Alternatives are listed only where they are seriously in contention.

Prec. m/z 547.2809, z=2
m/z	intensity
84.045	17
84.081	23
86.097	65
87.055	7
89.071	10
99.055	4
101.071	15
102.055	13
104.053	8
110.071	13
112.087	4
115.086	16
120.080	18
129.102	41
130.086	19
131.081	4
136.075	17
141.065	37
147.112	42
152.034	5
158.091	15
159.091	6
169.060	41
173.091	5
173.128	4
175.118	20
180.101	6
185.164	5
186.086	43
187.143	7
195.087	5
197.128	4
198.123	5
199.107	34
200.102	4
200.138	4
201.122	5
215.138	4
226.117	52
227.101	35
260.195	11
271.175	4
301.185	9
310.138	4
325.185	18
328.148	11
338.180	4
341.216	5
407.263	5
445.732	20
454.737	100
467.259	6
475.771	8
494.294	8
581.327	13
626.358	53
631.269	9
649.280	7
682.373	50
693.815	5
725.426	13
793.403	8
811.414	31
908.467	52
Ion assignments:
| m/z | ion |
|---|---|
| 147.112 | y1 +K |
| 260.195 | y2 +L |
| 407.263 | y3 +F |
| 494.294 | y4 +S |
| 581.327 | y5 +S |
| 682.373 | y6 +T |
| 811.414 | y7 +E |
| 908.467 | y8 +P |
| 454.737 | y8 2+ |
| 186.086 | b2 +AN |
| 129.102 | y1-H2O |
| 130.086 | y1-NH3 |
| 793.403 | y7-H2O |
| 445.732 | y8-H2O 2+ |
| 169.060 | b2-NH3 |
| 158.091 | a2 |
| 199.107 | internal-PE-CO |
| 227.101 | internal-PE |
| 310.138 | internal-PET-H2O |
| 328.148 | internal-PET |
| 649.280 | internal-PETSSF |
| 84.045 | immonium E-H2O |
| 84.081 | immonium K-NH3 |
| 86.097 | immonium L/I |
| 87.055 | immonium N |
| 102.055 | immonium E |
| 120.080 | immonium F |
Peptide candidates:
1. ANPETSSFLK: 99%
Chemical formula: C48H76N12O17
Calculated monoisotopic mass: 1092.5451 Da
Error: +1.9 ppm
Backbone bonds with an ion: 8 of 9
Organism: Sparus aurata
Precursor neutral mass: 1092.547 Da
Residues whose order the peaks leave open: A1-N2

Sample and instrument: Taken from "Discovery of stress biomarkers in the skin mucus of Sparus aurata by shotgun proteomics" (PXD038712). Source species: Sparus aurata. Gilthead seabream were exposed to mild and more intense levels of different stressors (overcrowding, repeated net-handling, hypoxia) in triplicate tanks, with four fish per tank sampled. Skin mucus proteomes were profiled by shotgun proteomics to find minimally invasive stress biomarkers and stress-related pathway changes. The proteins underwent trypsin digestion. What were the spectra measured on? Q Exactive.